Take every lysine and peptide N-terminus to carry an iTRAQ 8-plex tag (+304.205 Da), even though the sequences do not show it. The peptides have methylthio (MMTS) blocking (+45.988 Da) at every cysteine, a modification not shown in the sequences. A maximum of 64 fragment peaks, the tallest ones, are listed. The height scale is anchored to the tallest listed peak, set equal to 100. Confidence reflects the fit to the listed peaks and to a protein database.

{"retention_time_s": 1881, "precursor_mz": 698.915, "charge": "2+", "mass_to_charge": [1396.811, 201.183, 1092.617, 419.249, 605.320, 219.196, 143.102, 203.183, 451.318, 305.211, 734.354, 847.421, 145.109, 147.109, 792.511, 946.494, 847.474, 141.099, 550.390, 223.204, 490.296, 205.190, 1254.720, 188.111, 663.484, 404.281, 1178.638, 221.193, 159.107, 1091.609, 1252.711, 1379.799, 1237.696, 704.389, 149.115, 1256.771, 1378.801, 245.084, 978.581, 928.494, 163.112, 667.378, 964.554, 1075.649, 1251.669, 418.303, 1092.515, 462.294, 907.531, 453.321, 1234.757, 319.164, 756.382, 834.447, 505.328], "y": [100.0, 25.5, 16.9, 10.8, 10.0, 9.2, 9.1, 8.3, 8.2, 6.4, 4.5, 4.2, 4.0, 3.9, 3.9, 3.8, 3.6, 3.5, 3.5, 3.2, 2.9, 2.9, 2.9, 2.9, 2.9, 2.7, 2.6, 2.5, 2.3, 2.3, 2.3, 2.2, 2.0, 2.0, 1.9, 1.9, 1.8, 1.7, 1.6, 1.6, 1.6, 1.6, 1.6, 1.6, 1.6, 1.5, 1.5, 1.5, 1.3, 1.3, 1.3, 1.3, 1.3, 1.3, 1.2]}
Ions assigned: intact tag (305.21), b1+ (419.25), y1+ (451.32), a2+ (462.29), b2+ (490.30), y2+ (550.39), b3+ (605.32), y3+ (663.48), b4+ (734.35), y4+ (792.51), y5+ (907.53), b6-H2O+ (928.49), y6+ (978.58)
Best match: NADELVK
P(correct): 0.99
Molecular formula: C47[13C]14H105N15[15N]2O19 | Calculated monoisotopic mass: 1395.8183 Da | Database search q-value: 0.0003 | Organism: Homo sapiens | Precursor neutral mass: 1395.815 Da

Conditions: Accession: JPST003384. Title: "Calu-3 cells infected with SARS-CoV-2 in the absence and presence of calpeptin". This sample is of Homo sapiens origin. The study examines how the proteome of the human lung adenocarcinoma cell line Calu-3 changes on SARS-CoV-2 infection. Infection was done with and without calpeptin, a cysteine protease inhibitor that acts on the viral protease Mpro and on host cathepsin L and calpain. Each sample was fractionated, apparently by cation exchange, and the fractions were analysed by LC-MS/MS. The sample: strain: Calu-3; material: cells. Proteins were digested with trypsin. Spectrometer: TripleTOF 5600.